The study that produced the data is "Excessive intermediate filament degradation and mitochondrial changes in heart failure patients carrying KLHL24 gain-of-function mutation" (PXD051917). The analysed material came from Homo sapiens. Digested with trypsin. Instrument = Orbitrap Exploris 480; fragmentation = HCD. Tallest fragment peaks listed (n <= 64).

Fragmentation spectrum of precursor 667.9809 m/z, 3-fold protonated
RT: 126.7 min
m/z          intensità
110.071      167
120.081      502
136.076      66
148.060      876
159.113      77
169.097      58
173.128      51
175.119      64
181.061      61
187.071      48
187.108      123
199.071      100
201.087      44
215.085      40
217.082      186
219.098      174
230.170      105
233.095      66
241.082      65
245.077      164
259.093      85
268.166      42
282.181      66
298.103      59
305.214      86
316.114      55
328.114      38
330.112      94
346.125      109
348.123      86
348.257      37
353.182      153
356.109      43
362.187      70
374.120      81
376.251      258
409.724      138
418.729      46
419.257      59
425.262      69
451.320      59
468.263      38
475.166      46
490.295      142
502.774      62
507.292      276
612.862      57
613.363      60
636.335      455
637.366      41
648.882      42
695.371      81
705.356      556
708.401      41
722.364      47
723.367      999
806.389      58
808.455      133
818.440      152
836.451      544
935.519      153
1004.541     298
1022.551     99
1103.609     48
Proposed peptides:
#1 [TMTpro]-AMESLVSVMTDEEGAE [99%]
Theoretical neutral mass: 2000.9243 Da
Error: -1.7 ppm
Explained intensity: 75%
Bond coverage: 9 of 15
Neutral mass: 2000.921 Da
Matched peaks: 148.060: y1 | 219.098: y2 | 376.251: b1 | 507.292: b2 | 636.335: b3 | 723.367: b4 | 836.451: b5 | 935.519: b6 | 1022.551: b7 | 201.087: y2-18 | 705.356: b4-18 | 818.440: b5-18 | 1004.541: b7-18 | 1103.609: b8-18 | 348.257: a1 | 695.371: a4 | 808.455: a5 | 159.113: int VS-28 | 169.097: int VS-18 | 187.071: int EG | 187.108: int VS | 199.071: int ES-18 | 215.085: int MT-18 | 217.082: int ES | 233.095: int MT | 241.082: int EE-18 | 245.077: int DE | 259.093: int EE | 298.103: int EEG-18 | 316.114: int EEG | 328.114: int TDE-18 | 330.112: int MES-18 | 346.125: int TDE | 348.123: int MES | 356.109: int DEE-18 | 374.120: int DEE | 475.166: int TDEE | 305.214: tag ion